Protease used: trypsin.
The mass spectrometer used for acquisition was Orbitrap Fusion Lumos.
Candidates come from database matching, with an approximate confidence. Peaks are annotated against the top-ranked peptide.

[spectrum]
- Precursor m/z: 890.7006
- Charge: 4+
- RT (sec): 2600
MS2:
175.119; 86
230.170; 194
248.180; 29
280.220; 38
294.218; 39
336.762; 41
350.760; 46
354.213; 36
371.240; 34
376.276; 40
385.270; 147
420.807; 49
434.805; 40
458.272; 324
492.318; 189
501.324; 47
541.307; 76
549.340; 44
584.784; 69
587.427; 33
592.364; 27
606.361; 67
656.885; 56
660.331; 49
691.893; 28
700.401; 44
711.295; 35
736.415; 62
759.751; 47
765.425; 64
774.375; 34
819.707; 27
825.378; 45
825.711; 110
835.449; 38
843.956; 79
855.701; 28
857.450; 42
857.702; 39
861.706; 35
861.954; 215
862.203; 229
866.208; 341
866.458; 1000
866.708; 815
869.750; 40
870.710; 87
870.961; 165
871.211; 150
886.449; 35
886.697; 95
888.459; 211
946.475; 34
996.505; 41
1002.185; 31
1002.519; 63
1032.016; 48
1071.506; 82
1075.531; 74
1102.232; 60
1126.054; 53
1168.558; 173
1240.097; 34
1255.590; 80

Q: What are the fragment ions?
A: [(175.119, "y1"), (371.240, "y3"), (458.272, "y4"), (660.331, "y6"), (774.375, "y7"), (1071.506, "y10"), (1168.558, "y11"), (584.784, "y11++"), (1255.590, "y12"), (888.459, "y14++"), (996.505, "y16++"), (1032.016, "y17++"), (1075.531, "y18++"), (1126.054, "y19++"), (1240.097, "y21++"), (587.427, "b1"), (294.218, "b1++"), (350.760, "b2++"), (541.307, "b5++"), (354.213, "y3-NH3"), (385.270, "b3-H3PO4++"), (434.805, "b4-H3PO4++"), (492.318, "b5-H3PO4++"), (549.340, "b6-H3PO4++"), (606.361, "b7-H3PO4++"), (656.885, "b8-H3PO4++"), (700.401, "b9-H3PO4++"), (843.956, "b12-H3PO4++"), (866.208, "p-H3PO4++++"), (230.170, "intact tag"), (866.458, "p-H3PO4++++ isotope"), (866.708, "p-H3PO4++++ 2nd isotope")]

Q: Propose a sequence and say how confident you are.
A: (+229.16)-K(+229.16)LS(+79.97)VDNNTSATDYK(+229.16)SPPAENSDSPVR
ID confidence: 0.99
Competing matches: n/a

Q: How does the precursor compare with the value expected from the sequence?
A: The expected m/z is 890.7026, making the error -2.2 ppm.

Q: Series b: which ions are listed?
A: b1, b2 and b5.

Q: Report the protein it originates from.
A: Supervillin (Svil, Q8K4L3), residues 855 to 880.

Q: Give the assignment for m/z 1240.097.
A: m/z 1240.097 is due to y21++, that is, the last 21 residues (NNTSATDYKSPPAENSDSPVR), charge 2+.